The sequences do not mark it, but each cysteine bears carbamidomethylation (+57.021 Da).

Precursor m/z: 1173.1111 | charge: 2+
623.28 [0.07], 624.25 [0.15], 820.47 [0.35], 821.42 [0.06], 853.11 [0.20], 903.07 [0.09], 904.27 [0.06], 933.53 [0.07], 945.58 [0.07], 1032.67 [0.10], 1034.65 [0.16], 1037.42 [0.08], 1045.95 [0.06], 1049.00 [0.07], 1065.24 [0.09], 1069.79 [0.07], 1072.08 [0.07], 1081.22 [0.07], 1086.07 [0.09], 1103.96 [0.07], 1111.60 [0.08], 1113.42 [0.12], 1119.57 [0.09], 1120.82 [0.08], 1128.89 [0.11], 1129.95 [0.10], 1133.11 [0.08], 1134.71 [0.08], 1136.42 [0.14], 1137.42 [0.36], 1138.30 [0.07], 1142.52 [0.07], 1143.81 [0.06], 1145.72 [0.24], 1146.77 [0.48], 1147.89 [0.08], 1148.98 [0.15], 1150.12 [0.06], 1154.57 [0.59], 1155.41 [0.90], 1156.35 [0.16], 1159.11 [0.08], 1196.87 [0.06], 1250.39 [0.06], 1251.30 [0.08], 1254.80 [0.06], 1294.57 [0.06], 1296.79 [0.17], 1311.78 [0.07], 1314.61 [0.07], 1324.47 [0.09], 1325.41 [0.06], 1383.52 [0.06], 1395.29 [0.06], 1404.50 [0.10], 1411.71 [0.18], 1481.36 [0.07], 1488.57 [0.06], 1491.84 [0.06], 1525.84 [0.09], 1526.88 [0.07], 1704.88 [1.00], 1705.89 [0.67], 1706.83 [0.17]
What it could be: {"QQQQQPPVDYVTISLLQTMK": 0.90}
Mods: none | Theoretical neutral mass: 2344.2097 Da | Error: -0.9 ppm | Bond coverage: 6 of 19 | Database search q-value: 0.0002 | Source protein: Uncharacterized protein (CHLRE_13g584500v5, A8HUB6) | Species: Chlamydomonas reinhardtii | Measured neutral mass: 2344.208 Da | Order not fixed by the main ion series: P6-V8, Y10-V11, S14-K20
Marked peaks: 623.28 (b_5-18), 624.25 (b_5-17), 820.47 (y_7), 821.42 (y_7 M+1), 853.11 (y_15^2+), 933.53 (y_8), 1034.65 (y_9), 1294.57 (b_11-17), 1296.79 (y_11), 1311.78 (b_11), 1411.71 (y_12), 1525.84 (b_13), 1526.88 (b_13 M+1), 1704.88 (y_15), 1705.89 (y_15 M+1)

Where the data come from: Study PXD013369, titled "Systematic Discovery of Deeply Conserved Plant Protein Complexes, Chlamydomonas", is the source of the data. Taxon: Chlamydomonas reinhardtii. The digestion used trypsin. The fragment scans are low resolution (about ±0.5 m/z).